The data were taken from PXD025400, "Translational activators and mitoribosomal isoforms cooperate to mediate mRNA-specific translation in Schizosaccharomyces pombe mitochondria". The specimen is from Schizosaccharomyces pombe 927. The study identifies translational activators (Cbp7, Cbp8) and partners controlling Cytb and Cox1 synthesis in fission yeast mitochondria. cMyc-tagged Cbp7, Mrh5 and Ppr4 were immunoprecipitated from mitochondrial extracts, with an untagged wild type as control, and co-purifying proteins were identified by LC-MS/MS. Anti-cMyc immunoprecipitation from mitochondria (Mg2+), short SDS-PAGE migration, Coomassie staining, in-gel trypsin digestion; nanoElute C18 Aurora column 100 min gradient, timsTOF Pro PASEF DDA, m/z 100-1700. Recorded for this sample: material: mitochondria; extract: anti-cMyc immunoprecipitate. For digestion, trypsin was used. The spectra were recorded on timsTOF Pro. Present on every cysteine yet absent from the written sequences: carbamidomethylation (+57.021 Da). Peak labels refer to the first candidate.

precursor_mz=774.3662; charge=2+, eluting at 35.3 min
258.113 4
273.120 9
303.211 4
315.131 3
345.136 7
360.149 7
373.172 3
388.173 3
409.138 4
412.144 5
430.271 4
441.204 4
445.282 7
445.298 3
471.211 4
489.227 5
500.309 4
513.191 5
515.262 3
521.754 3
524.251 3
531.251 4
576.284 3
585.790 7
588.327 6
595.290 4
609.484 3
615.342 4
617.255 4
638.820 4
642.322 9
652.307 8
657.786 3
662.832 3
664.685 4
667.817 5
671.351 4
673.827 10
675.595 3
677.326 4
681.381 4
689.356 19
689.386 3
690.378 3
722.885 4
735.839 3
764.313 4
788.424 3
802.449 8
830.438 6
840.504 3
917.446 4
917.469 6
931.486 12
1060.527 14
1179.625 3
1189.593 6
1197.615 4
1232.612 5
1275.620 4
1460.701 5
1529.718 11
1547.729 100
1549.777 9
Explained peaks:
273.120  b3
303.211  y2
360.149  b4
445.282  y4
521.754  y9-H2O²⁺
585.790  y10-H2O²⁺
617.255  b6
671.351  y6-H2O
673.827  y12²⁺
689.356  y6
802.449  y7
931.486  y8
1060.527  y9
1275.620  y11
1460.701  y13
1547.729  parent
Best candidate: SNASQEEIEDAAKR (confidence 0.99)
Formula: C61H102N20O27; Error: -2.9 ppm; Share of listed intensity explained: 51%; Protein: ATP-dependent permease MDL1, mitochondrial (mdl1, Q9Y7M7); Residues whose order the peaks leave open: E9-D10, K13-R14